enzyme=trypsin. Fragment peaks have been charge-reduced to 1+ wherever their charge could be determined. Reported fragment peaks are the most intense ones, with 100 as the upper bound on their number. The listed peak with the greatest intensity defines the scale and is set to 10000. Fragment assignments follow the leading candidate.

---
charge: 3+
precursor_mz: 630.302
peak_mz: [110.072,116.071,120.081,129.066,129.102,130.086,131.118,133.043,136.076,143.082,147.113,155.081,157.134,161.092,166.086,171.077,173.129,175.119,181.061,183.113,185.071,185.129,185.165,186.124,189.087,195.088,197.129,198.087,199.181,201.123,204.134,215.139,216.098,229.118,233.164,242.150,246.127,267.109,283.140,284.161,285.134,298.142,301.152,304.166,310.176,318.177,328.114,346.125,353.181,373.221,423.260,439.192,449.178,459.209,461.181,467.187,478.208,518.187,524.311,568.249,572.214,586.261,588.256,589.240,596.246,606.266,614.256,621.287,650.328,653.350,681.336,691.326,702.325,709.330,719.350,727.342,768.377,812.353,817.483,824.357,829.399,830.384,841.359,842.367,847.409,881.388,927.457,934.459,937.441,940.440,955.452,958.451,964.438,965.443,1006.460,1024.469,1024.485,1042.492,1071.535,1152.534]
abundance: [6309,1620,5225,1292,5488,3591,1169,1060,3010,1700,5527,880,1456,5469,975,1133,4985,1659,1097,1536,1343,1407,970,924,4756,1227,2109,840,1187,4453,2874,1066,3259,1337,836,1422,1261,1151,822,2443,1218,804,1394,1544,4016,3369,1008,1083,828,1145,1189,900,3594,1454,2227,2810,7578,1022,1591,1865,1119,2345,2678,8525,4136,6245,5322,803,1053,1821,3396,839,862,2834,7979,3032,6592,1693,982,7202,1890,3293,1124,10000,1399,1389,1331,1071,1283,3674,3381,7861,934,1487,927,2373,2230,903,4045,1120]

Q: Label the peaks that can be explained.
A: 110.07 -> H immonium, 120.08 -> F immonium, 129.10 -> y1-H2O, 130.09 -> y1-NH3, 133.04 -> C(cam) immonium, 147.11 -> y1, 173.13 -> internal LS-CO, 183.11 -> internal LS-H2O, 186.12 -> y2-H2O, 198.09 -> internal SQ-H2O, 201.12 -> internal LS, 204.13 -> y2, 216.10 -> internal SQ, 229.12 -> internal ID, 242.15 -> internal QI, 267.11 -> internal EH, 285.13 -> internal HF, 301.15 -> y3-NH3, 318.18 -> y3, 439.19 -> a4, 449.18 -> b4-H2O, 459.21 -> y8-NH3^2, 461.18 -> y4-NH3, 467.19 -> b4, 478.21 -> y4, 586.26 -> a5, 589.24 -> y5-NH3, 596.25 -> b5-H2O, 606.27 -> y5, 614.26 -> b5, 702.33 -> y6-NH3, 709.33 -> b6-H2O, 719.35 -> y6, 727.34 -> b6, 824.36 -> b7-H2O, 830.38 -> y7-NH3, 842.37 -> b7, 847.41 -> y7, 927.46 -> a8, 937.44 -> b8-H2O, 955.45 -> b8, 1024.47 -> b9-H2O, 1042.49 -> b9, 1152.53 -> b10-H2O

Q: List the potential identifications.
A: EAEHFIDLSQIQC(cam)NGK
Certainty: near certain

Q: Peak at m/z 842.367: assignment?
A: The signal at m/z 842.367 corresponds to b7, namely the first 7 residues (EAEHFID), charge 1+.